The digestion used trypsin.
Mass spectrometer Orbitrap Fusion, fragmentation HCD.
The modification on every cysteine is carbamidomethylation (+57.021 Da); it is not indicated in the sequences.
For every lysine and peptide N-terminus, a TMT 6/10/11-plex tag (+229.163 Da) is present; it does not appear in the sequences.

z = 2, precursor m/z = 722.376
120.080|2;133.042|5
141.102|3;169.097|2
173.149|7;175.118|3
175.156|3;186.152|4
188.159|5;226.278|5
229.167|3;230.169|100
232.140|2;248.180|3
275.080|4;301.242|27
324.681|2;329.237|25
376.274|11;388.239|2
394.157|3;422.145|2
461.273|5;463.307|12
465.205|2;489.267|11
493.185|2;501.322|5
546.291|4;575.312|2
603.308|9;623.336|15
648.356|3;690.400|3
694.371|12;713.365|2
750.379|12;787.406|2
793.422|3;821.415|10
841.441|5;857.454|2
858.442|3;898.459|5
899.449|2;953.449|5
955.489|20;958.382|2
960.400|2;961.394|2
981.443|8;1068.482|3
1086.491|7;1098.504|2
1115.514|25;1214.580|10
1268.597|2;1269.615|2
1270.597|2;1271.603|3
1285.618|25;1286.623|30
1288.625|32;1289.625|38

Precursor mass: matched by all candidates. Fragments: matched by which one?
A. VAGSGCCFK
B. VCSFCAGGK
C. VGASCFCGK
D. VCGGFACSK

Option D. Count the b and y ions that match: 4 for A, 6 for B, 4 for C and 16 for D.

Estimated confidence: 0.99
Ion assignments: 230.169 is intact tag, 301.242 is a1, 1115.514 is y8, 329.237 is b1, 955.489 is y7, 623.336 is y3, 463.307 is y2, 694.371 is y4, 750.379 is b5, 376.274 is y1, 489.267 is b2, 821.415 is b6, 603.308 is b4, 981.443 is b7, 461.273 is a2, 898.459 is y6, 953.449 is a7, 841.441 is y5, 133.042 is imm(C(cam)), 546.291 is b3, 275.080 is internal CGG, 793.422 is a6, 1068.482 is b8, 422.145 is internal CGGF, 575.312 is a4, 713.365 is parent-18^2, 120.080 is imm(F)